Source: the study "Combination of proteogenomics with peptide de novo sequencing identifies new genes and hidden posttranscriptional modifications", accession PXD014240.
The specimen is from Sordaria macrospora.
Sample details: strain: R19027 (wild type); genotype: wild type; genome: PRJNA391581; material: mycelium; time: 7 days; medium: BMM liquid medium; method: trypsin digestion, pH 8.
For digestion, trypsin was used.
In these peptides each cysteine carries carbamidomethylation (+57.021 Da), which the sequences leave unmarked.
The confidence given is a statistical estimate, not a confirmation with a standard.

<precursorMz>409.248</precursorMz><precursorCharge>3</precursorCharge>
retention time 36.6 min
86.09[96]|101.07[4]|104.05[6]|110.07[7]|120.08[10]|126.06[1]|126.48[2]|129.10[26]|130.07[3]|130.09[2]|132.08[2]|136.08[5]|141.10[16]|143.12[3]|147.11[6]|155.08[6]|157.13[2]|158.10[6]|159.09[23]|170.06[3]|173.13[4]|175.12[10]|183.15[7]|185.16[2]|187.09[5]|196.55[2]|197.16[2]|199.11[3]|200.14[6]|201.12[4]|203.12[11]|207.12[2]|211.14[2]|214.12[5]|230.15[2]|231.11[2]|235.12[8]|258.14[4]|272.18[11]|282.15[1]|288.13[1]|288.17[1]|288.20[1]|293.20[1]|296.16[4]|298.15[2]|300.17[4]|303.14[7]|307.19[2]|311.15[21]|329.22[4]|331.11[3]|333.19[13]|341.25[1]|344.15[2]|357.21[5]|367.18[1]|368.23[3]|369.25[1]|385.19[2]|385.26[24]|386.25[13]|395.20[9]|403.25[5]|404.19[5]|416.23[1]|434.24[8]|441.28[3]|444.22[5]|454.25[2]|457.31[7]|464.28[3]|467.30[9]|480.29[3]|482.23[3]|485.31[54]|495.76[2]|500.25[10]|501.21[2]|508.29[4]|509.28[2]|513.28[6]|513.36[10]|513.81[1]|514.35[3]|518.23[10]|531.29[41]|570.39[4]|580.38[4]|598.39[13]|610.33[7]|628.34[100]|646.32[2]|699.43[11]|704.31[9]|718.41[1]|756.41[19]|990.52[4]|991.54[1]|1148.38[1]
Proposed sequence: KTVGVLPPTWK
Match probability: 99%
Molecular formula: C59H96N14O14
Calculated monoisotopic mass: 1224.7230 Da
Matched intensity: 57%
Bonds covered: 8 of 10
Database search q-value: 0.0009
Source protein: Small ribosomal subunit protein uS15 N-terminal domain-containing protein (SMACR_00420, A0A8S8ZUF8)
Taxon: Sordaria macrospora
Measured neutral mass: 1224.722 Da
Fragment matches: 147.11 (y1) | 333.19 (y2) | 434.24 (y3) | 531.29 (y4) | 628.34 (y5) | 230.15 (b2) | 329.22 (b3) | 485.31 (b5) | 598.39 (b6) | 129.10 (y1-H2O) | 130.09 (y1-NH3) | 416.23 (y3-H2O) | 513.28 (y4-H2O) | 610.33 (y5-H2O) | 368.23 (b4-H2O) | 467.30 (b5-H2O) | 580.38 (b6-H2O) | 457.31 (a5) | 570.39 (a6) | 403.25 (prec-H2O³⁺) | 173.13 (int TV-CO) | 183.15 (int LP-CO) | 199.11 (int PT) | 201.12 (int TV) | 211.14 (int LP) | 258.14 (int TVG) | 288.13 (int TW) | 296.16 (int PPT) | 357.21 (int TVGV) | 369.25 (int VGVL) | 86.09 (immonium L/I) | 159.09 (immonium W)